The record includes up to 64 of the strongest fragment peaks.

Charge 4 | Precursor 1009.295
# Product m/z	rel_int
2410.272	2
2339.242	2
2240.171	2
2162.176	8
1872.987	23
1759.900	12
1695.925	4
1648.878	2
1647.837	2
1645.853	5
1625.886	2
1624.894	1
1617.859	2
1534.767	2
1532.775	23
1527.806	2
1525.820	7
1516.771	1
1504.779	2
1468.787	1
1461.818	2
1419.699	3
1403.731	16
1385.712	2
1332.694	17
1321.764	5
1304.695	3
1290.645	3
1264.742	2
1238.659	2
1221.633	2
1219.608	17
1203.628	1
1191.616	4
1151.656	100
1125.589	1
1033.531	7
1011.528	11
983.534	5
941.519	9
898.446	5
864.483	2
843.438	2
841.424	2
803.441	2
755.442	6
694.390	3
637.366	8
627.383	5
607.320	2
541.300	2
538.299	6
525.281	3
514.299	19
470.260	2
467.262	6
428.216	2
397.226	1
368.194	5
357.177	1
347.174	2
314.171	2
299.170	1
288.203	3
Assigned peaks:
y2 +IR	288.203
y4 +PE	514.299
y5 +I	627.383
y6 +Q	755.442
y7 +W	941.519
y9 +PL	1151.656
y10 +I	1264.742
y11 +G	1321.764
y12 +M[Oxidation]	1468.787
y13 +G	1525.820
y14 +V	1624.894
y15 +A	1695.925
y20	2162.176
b4	470.260
b5 +H	607.320
b7 +PV	803.441
b9 +TE	1033.531
b10 +W	1219.608
b11 +I	1332.694
b12 +A	1403.731
b13 +E	1532.775
b14 +I	1645.853
b15 +N	1759.900
b16 +L	1872.987
b20	2240.171
b21 +V	2339.242
b22 +A	2410.272
b26 2+	1385.712
y13-CH4SO	1461.818
a10	1191.616
a11	1304.695
a13	1504.779
a14	1617.859
internal AQV	299.170
internal IAE	314.171
internal QVE	357.177
internal PAAQ	368.194
internal PLW	397.226
internal AEIN	428.216
internal PAAQV	467.262
internal PLWQ	525.281
internal PAAQVA	538.299
y14 M+1	1625.886
Match: LQVEHPVTEWIAEINLPAAQVAVGM[Oxidation]GIPLWQIPEIR, probability 50% or LQVEHPVTEWIAEINLPAAQVAVGM[Oxidation]GIPLWQIPELR, probability 50%
The I/L forms fit the peaks equally well.

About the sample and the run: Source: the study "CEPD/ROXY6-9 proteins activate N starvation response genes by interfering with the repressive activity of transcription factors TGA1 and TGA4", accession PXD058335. organism=Arabidopsis thaliana. Sample details: strain: Col-0; material: root; treatment: biotin 150 µM, 1 h; extract: streptavidin pull-down of biotinylated proteins. The proteins were cleaved with trypsin. Spectra from Q Exactive HF. The peak lists were processed by MaxQuant, which moves fragments of known charge to their 1+ m/z.